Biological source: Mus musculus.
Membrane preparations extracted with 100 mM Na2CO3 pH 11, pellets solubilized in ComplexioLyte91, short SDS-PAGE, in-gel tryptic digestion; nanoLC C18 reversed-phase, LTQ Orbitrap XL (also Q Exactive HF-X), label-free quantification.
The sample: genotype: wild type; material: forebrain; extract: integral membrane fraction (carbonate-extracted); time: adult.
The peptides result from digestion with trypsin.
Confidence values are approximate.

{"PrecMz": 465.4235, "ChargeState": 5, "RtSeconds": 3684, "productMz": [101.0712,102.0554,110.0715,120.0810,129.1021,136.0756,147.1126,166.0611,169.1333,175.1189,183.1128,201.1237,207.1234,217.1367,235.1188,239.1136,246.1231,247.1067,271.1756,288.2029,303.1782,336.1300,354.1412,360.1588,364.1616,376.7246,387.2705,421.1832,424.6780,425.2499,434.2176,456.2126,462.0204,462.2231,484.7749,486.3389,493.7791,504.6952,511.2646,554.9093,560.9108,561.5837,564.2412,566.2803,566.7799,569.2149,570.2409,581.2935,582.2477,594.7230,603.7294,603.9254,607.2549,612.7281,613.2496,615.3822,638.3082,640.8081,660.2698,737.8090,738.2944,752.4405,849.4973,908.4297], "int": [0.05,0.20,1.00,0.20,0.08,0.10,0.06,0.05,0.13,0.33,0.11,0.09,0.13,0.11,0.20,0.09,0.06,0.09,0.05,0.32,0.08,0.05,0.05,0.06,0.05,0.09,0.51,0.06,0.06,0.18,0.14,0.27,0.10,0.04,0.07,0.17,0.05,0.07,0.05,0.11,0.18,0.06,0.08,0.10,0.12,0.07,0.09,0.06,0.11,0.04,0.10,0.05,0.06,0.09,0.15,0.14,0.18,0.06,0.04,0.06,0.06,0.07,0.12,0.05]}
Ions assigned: 110.0715 immonium H, 387.2705 y3, 175.1189 y1, 288.2029 y2, 102.0554 immonium E, 235.1188 HP internal, 425.2499 y7++, 486.3389 y4, 613.2496 b15+++, 615.3822 y5, 207.1234 HP-CO internal, 849.4973 y7, 582.2477 b5, 183.1128 SI-H2O internal, 603.7294 b10-H2O++, 462.0204 parent-NH3^5, 570.2409 b14+++, 239.1136 b2, 612.7281 b10++, 376.7246 y6++, 201.1237 SI internal, 564.2412 b5-H2O, 504.6952 b8++, 484.7749 y8-H2O++, 569.2149 b9++, 752.4405 y6, 424.6780 b7++, 737.8090 b12++, 360.1588 b6++, 364.1616 PHE internal, 271.1756 y2-NH3, 493.7791 y8++, 354.1412 b3, 336.1300 b3-H2O, 462.2231 parent-NH3^5 isotope, 660.2698 b11-H2O++
Match: HTDLDHEC[+57.0215]ESIHPHEVVLR (99%)
Elemental formula: C98H151N31O33S
Monoisotopic mass: 2322.0811 Da
Mass error: -0.0 ppm
Backbone bonds with an ion: 16 of 18
Precursor neutral mass: 2322.081 Da
Residues whose order the peaks leave open: H1-T2, L4-D5